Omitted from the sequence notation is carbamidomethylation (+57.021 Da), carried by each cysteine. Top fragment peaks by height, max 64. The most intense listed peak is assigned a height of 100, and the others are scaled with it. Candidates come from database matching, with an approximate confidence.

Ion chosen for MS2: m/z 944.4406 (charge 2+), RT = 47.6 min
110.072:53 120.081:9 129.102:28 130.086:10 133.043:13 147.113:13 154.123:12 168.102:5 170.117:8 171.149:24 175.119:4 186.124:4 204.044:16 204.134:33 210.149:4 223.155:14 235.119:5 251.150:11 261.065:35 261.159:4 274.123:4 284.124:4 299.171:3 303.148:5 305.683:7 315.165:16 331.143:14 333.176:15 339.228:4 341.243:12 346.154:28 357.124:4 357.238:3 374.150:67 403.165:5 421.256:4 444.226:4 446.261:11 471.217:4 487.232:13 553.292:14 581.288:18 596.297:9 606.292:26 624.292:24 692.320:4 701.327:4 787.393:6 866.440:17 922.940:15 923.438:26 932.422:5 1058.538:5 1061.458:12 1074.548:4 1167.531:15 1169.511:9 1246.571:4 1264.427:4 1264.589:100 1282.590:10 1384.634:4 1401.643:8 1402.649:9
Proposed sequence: [Carbamyl]-CGILHPGEDFLCLEGK 75%; else [Carbamyl]-CGIIHPGEDFLCLEGK 15%
Leucine and isoleucine cannot be told apart here.
Measured neutral mass: 1886.867 Da
What each peak is for the first candidate:
  110.072 imm H
  120.081 imm F
  129.102 y1-18
  130.086 y1-17
  133.043 imm C(cam)
  147.113 y1
  186.124 y2-18
  204.044 b1
  204.134 y2
  223.155 internal LH-28
  235.119 internal HP
  251.150 internal LH
  261.065 b2
  261.159 internal FL
  274.123 internal LC
  284.124 internal PGE
  315.165 y3-18
  333.176 y3
  346.154 a3
  374.150 b3
  403.165 internal CLE
  421.256 internal GILH
  446.261 y4
  487.232 b4
  596.297 a5
  606.292 y5
  624.292 b5
  692.320 y12-18(2+)
  701.327 y12(2+)
  866.440 y7
  1167.531 y10
  1169.511 b10
  1246.571 y11-18
  1264.589 y11
  1282.590 b11
  1401.643 y12
  1402.649 y12 13C

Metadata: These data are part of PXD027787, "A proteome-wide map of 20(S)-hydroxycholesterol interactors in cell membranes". Material from Mus musculus was analysed. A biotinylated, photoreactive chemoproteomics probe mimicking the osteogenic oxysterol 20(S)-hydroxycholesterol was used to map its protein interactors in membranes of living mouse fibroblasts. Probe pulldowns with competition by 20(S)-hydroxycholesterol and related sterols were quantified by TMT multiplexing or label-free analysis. Conditions of this sample: strain: NIH3T3; material: cell lysate; extract: biotinylated 20(S)-hydroxycholesterol probe pulldown. The protease here was trypsin. Peptides were fragmented with HCD.